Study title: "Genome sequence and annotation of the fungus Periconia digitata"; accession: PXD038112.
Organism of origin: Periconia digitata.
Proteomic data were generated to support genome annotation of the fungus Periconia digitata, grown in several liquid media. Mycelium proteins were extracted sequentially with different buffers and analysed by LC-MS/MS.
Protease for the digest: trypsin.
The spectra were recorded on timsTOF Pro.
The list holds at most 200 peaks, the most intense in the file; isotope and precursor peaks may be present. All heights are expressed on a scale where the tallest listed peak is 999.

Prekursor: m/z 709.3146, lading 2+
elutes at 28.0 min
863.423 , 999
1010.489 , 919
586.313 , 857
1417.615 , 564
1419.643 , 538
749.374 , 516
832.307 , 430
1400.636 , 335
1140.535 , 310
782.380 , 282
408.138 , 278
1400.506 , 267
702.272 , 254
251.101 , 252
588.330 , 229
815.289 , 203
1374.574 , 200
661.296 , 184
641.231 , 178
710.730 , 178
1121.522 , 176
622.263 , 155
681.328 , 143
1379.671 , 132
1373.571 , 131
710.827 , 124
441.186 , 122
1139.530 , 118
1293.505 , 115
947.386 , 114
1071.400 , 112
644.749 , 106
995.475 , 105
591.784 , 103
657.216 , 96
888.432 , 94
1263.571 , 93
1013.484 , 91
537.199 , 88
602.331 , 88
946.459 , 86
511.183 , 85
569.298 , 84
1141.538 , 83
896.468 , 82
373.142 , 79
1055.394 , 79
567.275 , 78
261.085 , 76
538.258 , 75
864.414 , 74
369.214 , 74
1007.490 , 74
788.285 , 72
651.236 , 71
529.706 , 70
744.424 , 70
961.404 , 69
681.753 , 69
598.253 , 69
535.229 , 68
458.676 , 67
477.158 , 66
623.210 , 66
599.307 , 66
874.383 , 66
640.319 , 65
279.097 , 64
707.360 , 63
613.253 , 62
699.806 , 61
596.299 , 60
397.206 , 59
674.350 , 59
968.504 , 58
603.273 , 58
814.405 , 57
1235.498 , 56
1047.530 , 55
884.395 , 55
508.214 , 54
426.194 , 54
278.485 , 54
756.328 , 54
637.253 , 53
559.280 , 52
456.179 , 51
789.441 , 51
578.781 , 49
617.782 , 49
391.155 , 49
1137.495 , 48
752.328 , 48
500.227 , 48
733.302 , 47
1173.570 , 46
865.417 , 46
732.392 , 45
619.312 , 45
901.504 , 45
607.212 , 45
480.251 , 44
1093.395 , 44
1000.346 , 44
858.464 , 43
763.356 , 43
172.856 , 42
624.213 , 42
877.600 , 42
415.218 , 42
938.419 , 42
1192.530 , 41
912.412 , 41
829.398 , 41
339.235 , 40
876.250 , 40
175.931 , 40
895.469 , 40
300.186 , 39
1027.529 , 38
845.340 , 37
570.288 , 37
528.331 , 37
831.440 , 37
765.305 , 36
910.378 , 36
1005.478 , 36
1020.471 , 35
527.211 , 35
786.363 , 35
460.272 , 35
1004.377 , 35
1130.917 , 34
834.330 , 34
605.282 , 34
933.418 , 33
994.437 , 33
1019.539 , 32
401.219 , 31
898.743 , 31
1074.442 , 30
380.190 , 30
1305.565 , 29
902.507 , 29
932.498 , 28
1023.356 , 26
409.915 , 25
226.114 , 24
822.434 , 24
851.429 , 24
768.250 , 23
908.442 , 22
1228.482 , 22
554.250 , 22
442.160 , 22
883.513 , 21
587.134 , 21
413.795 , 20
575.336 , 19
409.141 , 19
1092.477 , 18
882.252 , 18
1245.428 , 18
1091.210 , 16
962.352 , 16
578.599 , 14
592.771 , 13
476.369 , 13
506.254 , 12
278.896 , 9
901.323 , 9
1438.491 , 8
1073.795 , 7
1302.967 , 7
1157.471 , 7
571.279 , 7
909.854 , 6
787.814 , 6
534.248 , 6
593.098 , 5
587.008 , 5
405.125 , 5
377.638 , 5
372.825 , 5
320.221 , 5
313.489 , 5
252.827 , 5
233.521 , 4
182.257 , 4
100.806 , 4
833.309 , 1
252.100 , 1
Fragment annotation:
  586.313 y5+
  749.374 y6+ +Y
  863.423 y7+ +N
  1010.489 y8+ +F
  1139.530 y9+ +E
  279.097 b2+ +DY
  408.138 b3+ +E
  832.307 b6+ +FNY
  1157.471 b9+ +PEV
  569.298 y5-NH3+
  1121.522 y9-H2O+
  261.085 b2-H2O+
  537.199 b4-H2O+
  651.236 b5-H2O+
  815.289 b6-NH3+
  251.101 a2+
  1417.615 parent+
  409.141 b3+ isotope
  833.309 b6+ isotope
Ranked matches:
1) DYEFNYPEVNK, probability 0.99
Mods: none
Molecular formula: C65H88N14O22
Monoisotopic mass: 1416.6198 Da
Precursor mass error: -3.6 ppm
Share of listed intensity explained: 35%
Backbone bonds with an ion: 6 of 10
From protein: Trafficking protein particle complex subunit BET3 (PDIGIT_LOCUS12882, A0A9W4UQQ8)
Precursor neutral mass: 1416.615 Da